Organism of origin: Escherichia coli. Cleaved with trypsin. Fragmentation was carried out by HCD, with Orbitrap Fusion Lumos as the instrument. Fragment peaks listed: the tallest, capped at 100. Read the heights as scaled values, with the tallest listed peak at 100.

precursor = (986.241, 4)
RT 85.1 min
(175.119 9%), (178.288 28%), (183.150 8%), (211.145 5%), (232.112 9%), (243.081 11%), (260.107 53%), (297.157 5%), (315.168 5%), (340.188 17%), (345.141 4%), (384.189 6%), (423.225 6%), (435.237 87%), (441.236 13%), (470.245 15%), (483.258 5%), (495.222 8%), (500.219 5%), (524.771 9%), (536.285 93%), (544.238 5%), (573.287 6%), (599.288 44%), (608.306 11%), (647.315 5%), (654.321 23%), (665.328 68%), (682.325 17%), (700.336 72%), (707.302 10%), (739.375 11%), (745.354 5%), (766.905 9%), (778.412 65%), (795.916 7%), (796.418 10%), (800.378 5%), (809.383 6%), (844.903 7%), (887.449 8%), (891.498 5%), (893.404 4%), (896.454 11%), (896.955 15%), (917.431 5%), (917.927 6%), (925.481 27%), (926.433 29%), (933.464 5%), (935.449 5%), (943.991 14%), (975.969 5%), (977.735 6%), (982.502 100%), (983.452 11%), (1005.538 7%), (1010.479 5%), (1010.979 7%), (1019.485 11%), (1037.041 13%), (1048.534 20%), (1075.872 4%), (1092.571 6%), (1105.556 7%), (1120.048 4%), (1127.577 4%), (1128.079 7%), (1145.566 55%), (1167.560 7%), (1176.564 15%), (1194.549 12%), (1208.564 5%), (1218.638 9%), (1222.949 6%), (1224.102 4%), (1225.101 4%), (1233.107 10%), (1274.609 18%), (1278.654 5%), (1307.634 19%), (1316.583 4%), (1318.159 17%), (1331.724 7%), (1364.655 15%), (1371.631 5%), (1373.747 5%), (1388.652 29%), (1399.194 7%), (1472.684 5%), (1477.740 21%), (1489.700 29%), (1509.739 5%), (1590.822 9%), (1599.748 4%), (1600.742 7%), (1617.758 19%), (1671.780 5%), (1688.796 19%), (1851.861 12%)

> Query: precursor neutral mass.
A neutral mass of 3940.935 Da follows from (m/z − 1.00728) × 4.

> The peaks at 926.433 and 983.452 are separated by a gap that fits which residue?
Observed difference: 57.019. Matching residue: glycine (G). Residue mass: 57.021.

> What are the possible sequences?
VC[Carbamidomethyl]PIETPEGPNIGLINSLSVYAQTNEYGFLETPYR (confidence 99%)

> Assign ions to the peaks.
y1 at 175.119; y3 at 435.237; y4 at 536.285; y5 at 665.328; y6 at 778.412; y7 at 925.481; y8 at 982.502; y9 at 1145.566; y9²⁺ at 573.287; y10 at 1274.609; y11 at 1388.652; y12 at 1489.700; y12²⁺ at 745.354; y13 at 1617.758; y13²⁺ at 809.383; y14 at 1688.796; y14²⁺ at 844.903; y15 at 1851.861; y16²⁺ at 975.969; y17²⁺ at 1019.485; y20²⁺ at 1176.564; y21²⁺ at 1233.107; y23²⁺ at 1318.159; b2 at 260.107; b4 at 470.245; b5 at 599.288; b6 at 700.336; b8 at 926.433; b9 at 983.452; b11 at 1194.549; b12 at 1307.634; b13 at 1364.655; b14 at 1477.740; b15 at 1590.822; y5-H2O at 647.315; y11-NH3 at 1371.631; y12-NH3 at 1472.684; y13-H2O at 1599.748; y13-NH3 at 1600.742; y13-H2O²⁺ at 800.378; y14-NH3 at 1671.780; y15-H2O²⁺ at 917.431; y15-NH3²⁺ at 917.927; y17-H2O²⁺ at 1010.479; y17-NH3²⁺ at 1010.979; y20-H2O²⁺ at 1167.560; y21-H2O²⁺ at 1224.102; b6-H2O at 682.325; a2 at 232.112; PI-CO internal at 183.150; PI internal at 211.145; INS-H2O internal at 297.157; INS internal at 315.168; PIE internal at 340.188; TNE internal at 345.141; PIET internal at 441.236; PEGPN internal at 495.222; C[Carbamidomethyl]PIE internal at 500.219; PEGPNI internal at 608.306

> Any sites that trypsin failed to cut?
None were missed.